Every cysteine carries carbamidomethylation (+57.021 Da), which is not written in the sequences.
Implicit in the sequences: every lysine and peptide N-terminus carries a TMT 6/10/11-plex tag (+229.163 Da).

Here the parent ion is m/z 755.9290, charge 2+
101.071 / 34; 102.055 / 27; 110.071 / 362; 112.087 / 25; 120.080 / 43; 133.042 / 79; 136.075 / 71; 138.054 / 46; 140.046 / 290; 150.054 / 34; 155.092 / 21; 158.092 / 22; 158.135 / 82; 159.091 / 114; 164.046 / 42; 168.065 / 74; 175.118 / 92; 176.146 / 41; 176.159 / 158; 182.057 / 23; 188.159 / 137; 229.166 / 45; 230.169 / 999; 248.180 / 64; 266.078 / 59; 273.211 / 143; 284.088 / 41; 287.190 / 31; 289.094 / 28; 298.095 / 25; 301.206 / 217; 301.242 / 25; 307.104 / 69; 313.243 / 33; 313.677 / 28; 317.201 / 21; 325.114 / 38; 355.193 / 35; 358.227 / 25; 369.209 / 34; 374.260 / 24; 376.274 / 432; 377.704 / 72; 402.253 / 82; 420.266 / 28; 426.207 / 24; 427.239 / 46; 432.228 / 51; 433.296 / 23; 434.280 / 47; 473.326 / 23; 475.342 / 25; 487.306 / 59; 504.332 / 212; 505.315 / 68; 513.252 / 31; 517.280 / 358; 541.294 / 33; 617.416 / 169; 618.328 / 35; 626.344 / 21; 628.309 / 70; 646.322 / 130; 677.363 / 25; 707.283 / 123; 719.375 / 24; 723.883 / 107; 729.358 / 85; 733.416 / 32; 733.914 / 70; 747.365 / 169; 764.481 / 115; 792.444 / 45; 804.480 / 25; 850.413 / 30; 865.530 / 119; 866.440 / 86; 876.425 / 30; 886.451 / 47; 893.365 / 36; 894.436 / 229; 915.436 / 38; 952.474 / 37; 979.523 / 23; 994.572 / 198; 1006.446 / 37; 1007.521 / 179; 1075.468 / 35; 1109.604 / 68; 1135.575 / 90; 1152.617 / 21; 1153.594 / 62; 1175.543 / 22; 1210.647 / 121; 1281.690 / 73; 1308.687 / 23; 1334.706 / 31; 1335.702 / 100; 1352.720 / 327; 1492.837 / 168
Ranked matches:
1. ATDQ[+0.9840]TFLQK [99%]
PTMs: deamidation on Q4
Calculated monoisotopic mass: 1509.8445 Da
Precursor mass error: -0.7 ppm
Share of listed intensity explained: 51%
Bonds covered: 8 of 8
Protein: Myosin motor domain-containing protein (NEMVEDRAFT_v1g4553, A7RUF9)
Position in protein: 18-26
Species: Nematostella vectensis
Precursor neutral mass: 1509.843 Da
Stretches of unproven order: none
Peak annotations: imm. Q 101.071, imm. F 120.080, cleaved tag 230.169, a1 273.211, b1 301.206, a2 374.260, y1 376.274, b2 402.253, y2-NH3 487.306, y2 504.332, b3 517.280, y3 617.416, a4 618.328, b4-H2O 628.309, b4 646.322, a5 719.375, b5-H2O 729.358, b5 747.365, y4 764.481, y5 865.530, a6 866.440, b6-H2O 876.425, b6 894.436, a7 979.523, y6 994.572, b7 1007.521, y7 1109.604, b8 1135.575, y8 1210.647

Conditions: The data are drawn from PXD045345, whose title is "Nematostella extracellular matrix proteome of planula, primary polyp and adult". Organism of origin: Nematostella vectensis. Conditions of this sample: material: decellularized mesoglea (extracellular matrix). Proteins were cut into peptides with trypsin. The measurements were made on Q Exactive.